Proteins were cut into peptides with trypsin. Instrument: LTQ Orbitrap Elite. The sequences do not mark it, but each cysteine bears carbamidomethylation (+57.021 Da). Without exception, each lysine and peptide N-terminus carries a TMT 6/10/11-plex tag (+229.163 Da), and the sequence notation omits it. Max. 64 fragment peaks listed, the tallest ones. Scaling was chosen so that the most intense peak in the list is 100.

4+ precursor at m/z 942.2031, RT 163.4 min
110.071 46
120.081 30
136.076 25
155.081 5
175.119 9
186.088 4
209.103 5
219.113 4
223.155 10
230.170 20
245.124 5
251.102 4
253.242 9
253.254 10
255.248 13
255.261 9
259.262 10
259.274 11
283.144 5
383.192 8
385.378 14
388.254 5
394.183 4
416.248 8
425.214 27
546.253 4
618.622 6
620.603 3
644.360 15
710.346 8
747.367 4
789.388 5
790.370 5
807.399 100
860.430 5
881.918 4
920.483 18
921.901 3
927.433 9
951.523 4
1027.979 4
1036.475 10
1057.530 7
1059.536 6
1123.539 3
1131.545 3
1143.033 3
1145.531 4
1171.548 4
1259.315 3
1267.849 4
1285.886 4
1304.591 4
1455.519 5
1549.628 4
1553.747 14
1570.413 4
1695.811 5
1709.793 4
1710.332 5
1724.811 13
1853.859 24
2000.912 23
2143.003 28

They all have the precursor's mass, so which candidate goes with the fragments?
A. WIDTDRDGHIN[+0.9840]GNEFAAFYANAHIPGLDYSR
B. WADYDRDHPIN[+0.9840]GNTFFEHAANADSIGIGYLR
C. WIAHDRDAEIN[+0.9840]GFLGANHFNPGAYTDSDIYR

A. The b and y ions that match come to 19 for A, 2 for B and 2 for C.

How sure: fairly confident
Other possibilities: WIDTDRDGHINGN[+0.9840]EFAAFYANAHIPGLDYSR (doubtful)
Matched peaks under the best match:
- 175.119: y1 +R
- 425.214: y3 +YS
- 710.346: y6 +GLD
- 807.399: y7 +P
- 920.483: y8 +I
- 1057.530: y9 +H
- 416.248: b1 +W
- 644.360: b3 +ID
- 860.430: b5 +TD
- 1131.545: b7 +RD
- 1553.747: b11
- 1724.811: b13 +GN
- 1853.859: b14 +E
- 927.433: b14++
- 618.622: b14+++
- 2000.912: b15 +F
- 1036.475: b16++ +A
- 2143.003: b17 +A
- 1145.531: b18++ +F
- 245.124: y2-NH3
- 789.388: y7-H2O
- 790.370: y7-NH3
- 1171.548: b8-NH3
- 1027.979: b16-NH3++
- 388.254: a1
- 155.081: int(PG)
- 186.088: int(AN)
- 209.103: int(AH)
- 219.113: int(FA)
- 251.102: int(YS)
- 383.192: int(PGLD)
- 394.183: int(ANAH)
- 546.253: int(PGLDY)
- 110.071: immonium H
- 120.081: immonium F
- 136.076: immonium Y
- 230.170: intact tag